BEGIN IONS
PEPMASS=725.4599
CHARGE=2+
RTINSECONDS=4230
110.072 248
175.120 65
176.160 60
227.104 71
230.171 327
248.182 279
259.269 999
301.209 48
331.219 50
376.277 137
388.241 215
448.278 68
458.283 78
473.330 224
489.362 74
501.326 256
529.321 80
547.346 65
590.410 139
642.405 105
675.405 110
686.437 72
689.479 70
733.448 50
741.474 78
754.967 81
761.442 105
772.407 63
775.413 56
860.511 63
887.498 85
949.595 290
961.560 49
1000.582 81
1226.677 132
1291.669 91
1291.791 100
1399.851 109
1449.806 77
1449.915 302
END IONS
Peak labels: 230.171 cleaved tag, 331.219 b1, 376.277 y1, 388.241 b2, 473.330 a3, 489.362 y2, 501.326 b3, 590.410 y3, 689.479 y4, 733.448 a5, 761.442 b5, 860.511 b6, 949.595 y6, 961.560 b7, 1449.915 precursor
Peptide: (tmt)-TGLPYVTLK(tmt)
P(correct): 99%
PTMs: a TMT 6/10/11-plex tag on the N-terminus and a TMT 6/10/11-plex tag on K9
Theoretical neutral mass: 1448.9008 Da
Matched intensity: 42%
Bonds covered: 7 of 8
From protein: Riboflavin biosynthesis protein RibD (ribD, P17618)
Organism: Bacillus subtilis
Observed mass: 1448.905 Da
Order taken from the database: P4-Y5

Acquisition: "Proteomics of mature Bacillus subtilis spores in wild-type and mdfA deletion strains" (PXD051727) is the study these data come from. Species: Bacillus subtilis PY79. Sample conditions: strain: PY79; material: mature spores; extract: high pH reversed-phase peptide fraction; fraction: 7. Protease used: trypsin. Instrument: Orbitrap Fusion.